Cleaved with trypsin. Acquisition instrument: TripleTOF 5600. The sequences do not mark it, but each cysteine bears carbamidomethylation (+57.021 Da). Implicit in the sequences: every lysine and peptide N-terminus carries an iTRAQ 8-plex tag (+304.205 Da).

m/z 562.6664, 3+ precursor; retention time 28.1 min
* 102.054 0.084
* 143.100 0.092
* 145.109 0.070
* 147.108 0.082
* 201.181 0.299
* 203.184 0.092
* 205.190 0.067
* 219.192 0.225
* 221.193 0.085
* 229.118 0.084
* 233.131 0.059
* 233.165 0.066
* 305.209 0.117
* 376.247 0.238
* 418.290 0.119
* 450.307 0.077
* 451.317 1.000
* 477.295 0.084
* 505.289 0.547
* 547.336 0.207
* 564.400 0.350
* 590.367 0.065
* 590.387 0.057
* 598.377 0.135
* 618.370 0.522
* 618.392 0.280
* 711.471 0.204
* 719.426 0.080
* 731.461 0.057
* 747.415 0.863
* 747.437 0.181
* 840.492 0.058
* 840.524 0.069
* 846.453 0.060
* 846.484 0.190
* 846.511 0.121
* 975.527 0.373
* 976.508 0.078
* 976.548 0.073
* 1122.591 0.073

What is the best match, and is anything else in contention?
AELEVEFIK
Conf.: 99%

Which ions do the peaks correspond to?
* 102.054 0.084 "Imm-E"
* 143.100 0.092 "?"
* 145.109 0.070 "?"
* 147.108 0.082 "?"
* 201.181 0.299 "?"
* 203.184 0.092 "?"
* 205.190 0.067 "?"
* 219.192 0.225 "?"
* 221.193 0.085 "?"
* 229.118 0.084 "EV internal"
* 233.131 0.059 "?"
* 233.165 0.066 "?"
* 305.209 0.117 "whole tag"
* 376.247 0.238 "b(1)"
* 418.290 0.119 "?"
* 450.307 0.077 "?"
* 451.317 1.000 "y(1)"
* 477.295 0.084 "a(2)"
* 505.289 0.547 "b(2)"
* 547.336 0.207 "?"
* 564.400 0.350 "y(2)"
* 590.367 0.065 "?"
* 590.387 0.057 "a(3)"
* 598.377 0.135 "?"
* 618.370 0.522 "b(3)"
* 618.392 0.280 "?"
* 711.471 0.204 "y(3)"
* 719.426 0.080 "a(4)"
* 731.461 0.057 "?"
* 747.415 0.863 "b(4)"
* 747.437 0.181 "?"
* 840.492 0.058 "?"
* 840.524 0.069 "?"
* 846.453 0.060 "?"
* 846.484 0.190 "b(5)"
* 846.511 0.121 "?"
* 975.527 0.373 "b(6)"
* 976.508 0.078 "?"
* 976.548 0.073 "?"
* 1122.591 0.073 "b(7)"

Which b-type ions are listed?
b1, b2, b3, b4, b5, b6 and b7.

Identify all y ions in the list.
y1, y2 and y3.

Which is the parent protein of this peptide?
Phosphoserine aminotransferase (Ahy_Scaffold1g107191, A0A444WUY4), residues 368 to 376.